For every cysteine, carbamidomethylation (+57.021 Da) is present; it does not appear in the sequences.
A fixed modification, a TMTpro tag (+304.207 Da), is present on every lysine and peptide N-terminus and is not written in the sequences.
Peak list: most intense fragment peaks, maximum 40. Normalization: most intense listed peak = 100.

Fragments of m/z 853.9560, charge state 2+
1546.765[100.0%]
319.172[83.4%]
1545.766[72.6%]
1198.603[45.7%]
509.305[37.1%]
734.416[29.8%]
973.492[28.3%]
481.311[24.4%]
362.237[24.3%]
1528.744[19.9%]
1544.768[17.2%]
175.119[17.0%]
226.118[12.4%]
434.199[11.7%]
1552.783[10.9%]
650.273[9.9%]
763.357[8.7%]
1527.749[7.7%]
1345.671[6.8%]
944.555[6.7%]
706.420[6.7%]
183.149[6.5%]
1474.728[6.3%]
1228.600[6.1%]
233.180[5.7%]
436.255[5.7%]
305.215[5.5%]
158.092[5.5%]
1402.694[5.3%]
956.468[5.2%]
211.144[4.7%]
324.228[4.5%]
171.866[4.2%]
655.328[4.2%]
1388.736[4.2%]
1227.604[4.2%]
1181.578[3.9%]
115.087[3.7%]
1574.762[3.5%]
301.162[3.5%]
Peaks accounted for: y1-17 at 158.09, y1 at 175.12, internal PI-28 at 183.15, internal PI at 211.14, internal PQ at 226.12, y3-18 at 301.16, tag ion at 305.22, y3 at 319.17, internal PIL at 324.23, b1 at 362.24, y4 at 434.20, internal PQPI at 436.26, a2 at 481.31, b2 at 509.31, y6 at 650.27, internal PILSED at 655.33, a4 at 706.42, b4 at 734.42, y7 at 763.36, b6 at 944.56, y9-17 at 956.47, y9 at 973.49, y11-17 at 1181.58, y11 at 1198.60, y12 at 1345.67, b10 at 1388.74
ID: GFPQPILSEDGSR (very high)
Modified residues: only the fixed ones; Molecular formula: C69[13C]7H120N18[15N]2O24; Mass error: +0.9 ppm; Explained intensity: 60%; Bonds covered: 8 of 12; Organism: Homo sapiens; Observed mass: 1705.897 Da

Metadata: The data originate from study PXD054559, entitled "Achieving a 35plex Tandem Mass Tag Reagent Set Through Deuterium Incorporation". Biological source: Homo sapiens. Recorded for this sample: material: cells. The peptides result from digestion with trypsin. Fragmentation by HCD.